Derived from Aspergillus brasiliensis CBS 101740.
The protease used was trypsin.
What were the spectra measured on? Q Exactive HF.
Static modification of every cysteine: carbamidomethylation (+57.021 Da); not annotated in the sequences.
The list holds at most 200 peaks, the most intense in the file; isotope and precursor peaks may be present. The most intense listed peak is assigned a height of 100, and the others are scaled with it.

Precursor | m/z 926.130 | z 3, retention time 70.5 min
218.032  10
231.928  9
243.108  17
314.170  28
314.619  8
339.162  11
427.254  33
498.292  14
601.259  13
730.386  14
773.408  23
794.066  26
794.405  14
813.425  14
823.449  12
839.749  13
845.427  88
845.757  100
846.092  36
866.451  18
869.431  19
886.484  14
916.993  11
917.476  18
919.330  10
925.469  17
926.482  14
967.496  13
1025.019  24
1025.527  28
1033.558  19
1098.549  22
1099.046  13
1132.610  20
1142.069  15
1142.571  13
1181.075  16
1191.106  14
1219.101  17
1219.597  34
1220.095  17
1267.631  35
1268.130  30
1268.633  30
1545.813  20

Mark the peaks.
730.39 [y(6)]; 886.48 [y(7)]; 1033.56 [y(8)]; 1132.61 [y(9)]; 1545.81 [y(13)]; 773.41 [y(13)^2]; 866.45 [y(15)^2]; 916.99 [y(16)^2]; 967.50 [y(17)^2]; 1025.02 [y(18)^2]; 1098.55 [y(19)^2]; 1142.07 [y(20)^2]; 1219.10 [y(22)^2]; 1267.63 [y(23)^2]; 845.43 [y(23)^3]; 243.11 [b(3)]; 339.16 [internal PGPS]; 601.26 [internal PGPSFD]; 845.76 [y(23)^3+i]; 846.09 [y(23)^3+2i]; 1025.53 [y(18)^2+i]; 1099.05 [y(19)^2+i]; 1142.57 [y(20)^2+i]; 1219.60 [y(22)^2+i]; 1220.10 [y(22)^2+2i]; 1268.13 [y(23)^2+i]; 1268.63 [y(23)^2+2i]

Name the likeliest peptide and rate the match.
GNAPGPSFDTTSVGENIVFRPSVNWK (confidence 0.99)